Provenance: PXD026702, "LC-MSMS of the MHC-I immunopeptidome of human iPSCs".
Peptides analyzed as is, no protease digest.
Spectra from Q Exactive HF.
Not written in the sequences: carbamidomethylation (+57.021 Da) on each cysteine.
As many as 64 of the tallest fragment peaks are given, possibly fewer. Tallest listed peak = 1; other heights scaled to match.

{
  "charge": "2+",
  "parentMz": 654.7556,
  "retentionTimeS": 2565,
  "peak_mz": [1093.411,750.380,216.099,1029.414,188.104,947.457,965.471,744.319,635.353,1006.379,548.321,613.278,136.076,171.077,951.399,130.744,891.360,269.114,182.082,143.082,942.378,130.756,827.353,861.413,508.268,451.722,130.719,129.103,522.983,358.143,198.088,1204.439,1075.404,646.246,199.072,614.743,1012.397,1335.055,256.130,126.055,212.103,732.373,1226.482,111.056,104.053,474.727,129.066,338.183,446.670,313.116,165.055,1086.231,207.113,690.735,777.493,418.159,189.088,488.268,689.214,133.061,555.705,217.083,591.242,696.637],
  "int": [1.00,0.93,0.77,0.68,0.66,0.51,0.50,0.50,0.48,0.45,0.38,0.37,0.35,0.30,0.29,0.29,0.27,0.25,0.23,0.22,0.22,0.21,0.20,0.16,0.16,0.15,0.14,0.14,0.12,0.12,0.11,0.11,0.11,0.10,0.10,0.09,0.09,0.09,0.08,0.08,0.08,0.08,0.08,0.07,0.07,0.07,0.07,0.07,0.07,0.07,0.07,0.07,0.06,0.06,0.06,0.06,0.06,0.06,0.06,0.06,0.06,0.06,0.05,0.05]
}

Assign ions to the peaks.
mz,ion
104.053,M immonium
136.076,Y immonium
171.077,int(TS-H2O)
182.082,y1+
188.104,a2+
189.088,int(TS)
198.088,b2-H2O+
199.072,b2-NH3+
216.099,b2+
269.114,y2+
418.159,b4+
446.670,b8-NH3++
555.705,b10-NH3++
613.278,y5+
646.246,prec-NH3++
744.319,y6+
827.353,y7-CH4SO+
891.360,y7+
942.378,y8-CH4SO+
1006.379,y8+
1029.414,y9-CH4SO+
1075.404,y9-H2O+
1093.411,y9+

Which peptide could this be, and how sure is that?
NTSDM(+15.99)MGRMSY
Confidence: near certain

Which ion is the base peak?
Assignment for m/z 1093.411: y9+, i.e. the last 9 residues (SDMMGRMSY), charge 1+.

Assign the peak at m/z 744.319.
mz=744.319; ion=y6+; description=the last 6 residues (MGRMSY), charge 1+

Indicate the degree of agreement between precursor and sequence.
The deviation from the calculated m/z of 654.7545 is +1.7 ppm.

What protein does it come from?
AT-rich interactive domain-containing protein 1A (ARID1A, O14497), residues 1216 to 1226.